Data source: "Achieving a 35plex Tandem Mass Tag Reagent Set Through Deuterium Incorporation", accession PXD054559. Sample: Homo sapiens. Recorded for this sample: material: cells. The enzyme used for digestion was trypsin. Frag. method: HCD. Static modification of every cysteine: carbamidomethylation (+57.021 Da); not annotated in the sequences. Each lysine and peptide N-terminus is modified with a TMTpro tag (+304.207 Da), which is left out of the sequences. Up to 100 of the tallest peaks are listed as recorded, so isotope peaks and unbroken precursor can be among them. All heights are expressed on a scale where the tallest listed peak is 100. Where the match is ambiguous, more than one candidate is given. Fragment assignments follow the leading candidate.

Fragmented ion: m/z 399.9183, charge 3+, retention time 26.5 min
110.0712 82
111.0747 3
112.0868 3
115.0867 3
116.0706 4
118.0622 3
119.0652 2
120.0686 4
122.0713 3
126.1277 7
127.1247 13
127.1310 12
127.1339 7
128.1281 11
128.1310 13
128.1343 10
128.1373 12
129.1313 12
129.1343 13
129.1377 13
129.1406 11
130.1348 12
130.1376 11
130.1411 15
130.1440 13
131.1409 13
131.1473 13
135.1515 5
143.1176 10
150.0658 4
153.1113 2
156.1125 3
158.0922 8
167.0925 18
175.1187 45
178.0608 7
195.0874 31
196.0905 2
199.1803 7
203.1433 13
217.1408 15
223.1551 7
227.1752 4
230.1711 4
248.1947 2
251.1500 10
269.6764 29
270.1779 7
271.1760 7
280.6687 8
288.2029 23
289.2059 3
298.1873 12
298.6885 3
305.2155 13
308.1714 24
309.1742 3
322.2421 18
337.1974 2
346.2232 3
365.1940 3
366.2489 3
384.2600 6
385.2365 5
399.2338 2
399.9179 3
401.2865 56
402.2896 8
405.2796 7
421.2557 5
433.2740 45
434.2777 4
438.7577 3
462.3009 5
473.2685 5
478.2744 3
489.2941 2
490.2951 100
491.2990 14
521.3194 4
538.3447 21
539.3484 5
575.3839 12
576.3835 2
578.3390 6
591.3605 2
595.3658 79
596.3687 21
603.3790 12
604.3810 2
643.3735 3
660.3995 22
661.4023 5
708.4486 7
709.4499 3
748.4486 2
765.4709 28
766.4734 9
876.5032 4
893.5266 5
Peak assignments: 110.0712 is H immonium | 111.0747 is H immonium isotope | 112.0868 is R-NH3 immonium | 126.1277 is tag reporter | 127.1247 is tag reporter | 127.1310 is tag reporter | 127.1339 is tag reporter | 128.1281 is tag reporter | 128.1310 is tag reporter | 128.1343 is tag reporter | 128.1373 is tag reporter | 129.1313 is tag reporter | 129.1343 is tag reporter | 129.1377 is tag reporter | 129.1406 is tag reporter | 130.1348 is tag reporter | 130.1376 is tag reporter | 130.1411 is tag reporter | 130.1440 is tag reporter | 131.1409 is tag reporter | 131.1473 is tag reporter | 135.1515 is tag reporter | 158.0922 is y_1-NH3 | 167.0925 is int(GH-CO) | 175.1187 is y_1 | 195.0874 is int(GH) | 196.0905 is int(GH) isotope | 199.1803 is int(LL-CO) | 223.1551 is int(HL-CO) | 227.1752 is int(LL) | 251.1500 is int(HL) | 269.6764 is y_4++ | 270.1779 is y_4++ isotope | 271.1760 is y_2-NH3 | 288.2029 is y_2 | 289.2059 is y_2 isotope | 298.1873 is y_5++ | 298.6885 is y_5++ isotope | 305.2155 is cleaved tag | 308.1714 is int(IGH) | 309.1742 is int(IGH) isotope | 365.1940 is int(GIGH) | 384.2600 is y_3-NH3 | 399.9179 is parent+++ | 405.2796 is a_1 | 421.2557 is int(IGHL) | 433.2740 is b_1 | 434.2777 is b_1 isotope | 462.3009 is a_2 | 473.2685 is b_2-NH3 | 490.2951 is b_2 | 491.2990 is b_2 isotope | 521.3194 is y_4-NH3 | 538.3447 is y_4 | 539.3484 is y_4 isotope | 575.3839 is a_3 | 576.3835 is a_3 isotope | 578.3390 is y_5-NH3 | 595.3658 is y_5 | 596.3687 is y_5 isotope | 603.3790 is b_3 | 604.3810 is b_3 isotope | 643.3735 is b_4-NH3 | 660.3995 is b_4 | 661.4023 is b_4 isotope | 708.4486 is y_6 | 709.4499 is y_6 isotope | 748.4486 is y_7-NH3 | 765.4709 is y_7 | 766.4734 is y_7 isotope
Sequences that fit:
1) QGIGHLLR - very high
Elemental formula: C47[13C]7H93N15[15N]2O13
Calculated mass: 1196.7314 Da
Precursor error: +1.4 ppm
Share of listed intensity explained: 83%
Cleavages seen: 6 of 7
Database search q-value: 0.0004
From protein: Spartin (SPART, Q8N0X7)
Residues: 48-55
Organism: Homo sapiens
Stretches of unproven order: H5-L6